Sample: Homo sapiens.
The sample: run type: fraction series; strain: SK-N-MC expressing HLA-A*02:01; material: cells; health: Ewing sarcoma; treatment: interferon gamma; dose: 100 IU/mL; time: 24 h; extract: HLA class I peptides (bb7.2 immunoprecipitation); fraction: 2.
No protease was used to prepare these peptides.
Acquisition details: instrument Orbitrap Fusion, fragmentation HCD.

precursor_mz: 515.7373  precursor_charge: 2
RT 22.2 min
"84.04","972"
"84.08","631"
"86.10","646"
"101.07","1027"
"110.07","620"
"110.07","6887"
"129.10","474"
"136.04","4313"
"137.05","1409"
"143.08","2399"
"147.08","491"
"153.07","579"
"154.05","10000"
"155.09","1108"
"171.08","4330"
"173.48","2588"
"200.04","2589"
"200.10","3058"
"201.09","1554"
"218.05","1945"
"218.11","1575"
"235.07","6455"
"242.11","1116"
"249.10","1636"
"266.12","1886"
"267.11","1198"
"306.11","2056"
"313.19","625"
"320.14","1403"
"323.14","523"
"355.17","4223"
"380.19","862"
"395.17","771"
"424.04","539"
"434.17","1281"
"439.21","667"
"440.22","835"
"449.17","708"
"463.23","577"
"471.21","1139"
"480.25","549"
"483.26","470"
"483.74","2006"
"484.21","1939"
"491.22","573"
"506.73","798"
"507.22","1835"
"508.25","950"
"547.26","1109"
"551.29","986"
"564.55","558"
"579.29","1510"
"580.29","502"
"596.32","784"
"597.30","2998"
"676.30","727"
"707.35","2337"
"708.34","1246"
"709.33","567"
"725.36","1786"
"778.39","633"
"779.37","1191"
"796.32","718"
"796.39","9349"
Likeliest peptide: SM(ox)AQLEHQA (99%)
Modified residues: oxidation on M2; Chemical formula: C41H67N13O16S; Calculated mass: 1029.4549 Da; Mass error: +4.9 ppm; Matched intensity: 65%; Taxon: Homo sapiens; Precursor neutral mass: 1029.460 Da
Fragment annotation:
84.04,immonium E-H2O
86.10,immonium L/I
101.07,immonium Q
110.07,immonium H
171.08,b2-CH4SO
200.10,y2-H2O
201.09,y2-NH3
218.11,y2
235.07,b2
242.11,b3-CH4SO
249.10,int(EH-H2O)
266.12,int(HQ)
267.11,int(EH)
306.11,b3
313.19,int(AQL)
355.17,y3
380.19,int(LEH)
395.17,int(EHQ)
434.17,b4
471.21,b8++
483.26,b5-CH4SO
483.74,parent-CH4SO++
484.21,y4
506.73,parent-H2O++
507.22,parent-NH3++
508.25,int(QLEH)
547.26,b5
579.29,y5-H2O
597.30,y5
676.30,b6
707.35,y6-H2O
708.34,y6-NH3
725.36,y6
778.39,y7-H2O
779.37,y7-NH3
796.39,y7